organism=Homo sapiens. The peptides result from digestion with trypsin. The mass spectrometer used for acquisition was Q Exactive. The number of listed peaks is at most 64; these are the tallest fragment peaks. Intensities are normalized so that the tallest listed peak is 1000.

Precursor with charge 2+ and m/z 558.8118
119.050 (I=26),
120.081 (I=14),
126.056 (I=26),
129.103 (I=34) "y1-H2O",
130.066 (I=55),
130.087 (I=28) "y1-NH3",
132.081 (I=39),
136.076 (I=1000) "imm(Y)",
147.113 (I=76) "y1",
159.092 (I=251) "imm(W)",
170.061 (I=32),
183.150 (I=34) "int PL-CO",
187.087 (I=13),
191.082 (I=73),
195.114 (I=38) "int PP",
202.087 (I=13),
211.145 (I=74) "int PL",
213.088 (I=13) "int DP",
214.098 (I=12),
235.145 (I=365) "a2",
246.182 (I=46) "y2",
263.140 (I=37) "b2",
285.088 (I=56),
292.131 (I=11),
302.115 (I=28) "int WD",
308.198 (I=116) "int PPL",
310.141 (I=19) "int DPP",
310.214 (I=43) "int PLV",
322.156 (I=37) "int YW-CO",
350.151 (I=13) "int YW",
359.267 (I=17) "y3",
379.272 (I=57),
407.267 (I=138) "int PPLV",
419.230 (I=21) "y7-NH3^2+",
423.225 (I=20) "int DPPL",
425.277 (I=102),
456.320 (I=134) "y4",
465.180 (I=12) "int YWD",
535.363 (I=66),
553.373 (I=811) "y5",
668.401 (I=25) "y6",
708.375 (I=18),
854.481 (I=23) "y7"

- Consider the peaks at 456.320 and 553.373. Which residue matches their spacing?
  Spacing 97.053 -> proline (P), residue mass 97.053.

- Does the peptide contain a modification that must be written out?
  No modifications to list.

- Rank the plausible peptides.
  VYWDPPLVK
Posterior probability: 0.99

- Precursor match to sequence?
  That is an error of +6.7 ppm, since the calculated m/z is 558.8080.

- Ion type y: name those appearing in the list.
  y1, y2, y3, y4, y5, y6 and y7.